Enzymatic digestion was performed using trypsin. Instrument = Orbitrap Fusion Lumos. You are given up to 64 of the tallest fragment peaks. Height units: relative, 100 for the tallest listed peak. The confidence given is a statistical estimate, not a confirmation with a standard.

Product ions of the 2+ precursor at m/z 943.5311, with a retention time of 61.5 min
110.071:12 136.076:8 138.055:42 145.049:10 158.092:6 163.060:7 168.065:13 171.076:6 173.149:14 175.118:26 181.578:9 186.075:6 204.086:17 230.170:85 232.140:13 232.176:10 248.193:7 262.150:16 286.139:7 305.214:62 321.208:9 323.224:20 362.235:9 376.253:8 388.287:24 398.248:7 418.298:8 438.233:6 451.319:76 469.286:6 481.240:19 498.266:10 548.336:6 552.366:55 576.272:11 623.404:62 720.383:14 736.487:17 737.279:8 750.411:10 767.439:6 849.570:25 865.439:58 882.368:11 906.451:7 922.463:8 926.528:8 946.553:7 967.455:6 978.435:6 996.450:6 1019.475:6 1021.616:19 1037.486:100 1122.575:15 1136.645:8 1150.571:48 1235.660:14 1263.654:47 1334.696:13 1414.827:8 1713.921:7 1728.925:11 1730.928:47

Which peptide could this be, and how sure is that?
MADK(tmtpro)DGDLIATK(tmtpro) (99%)

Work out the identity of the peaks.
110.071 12 none
136.076 8 none
138.055 42 none
145.049 10 none
158.092 6 none
163.060 7 none
168.065 13 none
171.076 6 none
173.149 14 none
175.118 26 none
181.578 9 none
186.075 6 none
204.086 17 none
230.170 85 none
232.140 13 none
232.176 10 none
248.193 7 none
262.150 16 none
286.139 7 internal GDL
305.214 62 cleaved tag
321.208 9 none
323.224 20 none
362.235 9 none
376.253 8 none
388.287 24 none
398.248 7 none
418.298 8 none
438.233 6 none
451.319 76 y1
469.286 6 none
481.240 19 none
498.266 10 none
548.336 6 internal DK(tmtpro)
552.366 55 y2
576.272 11 none
623.404 62 y3
720.383 14 internal DK(tmtpro)DG
736.487 17 y4
737.279 8 none
750.411 10 b4
767.439 6 none
849.570 25 y5
865.439 58 b5
882.368 11 none
906.451 7 none
922.463 8 b6
926.528 8 none
946.553 7 none
967.455 6 none
978.435 6 none
996.450 6 none
1019.475 6 b7-H2O
1021.616 19 y7
1037.486 100 b7
1122.575 15 a8
1136.645 8 y8
1150.571 48 b8
1235.660 14 a9
1263.654 47 b9
1334.696 13 b10
1414.827 8 none
1713.921 7 none
1728.925 11 none
1730.928 47 none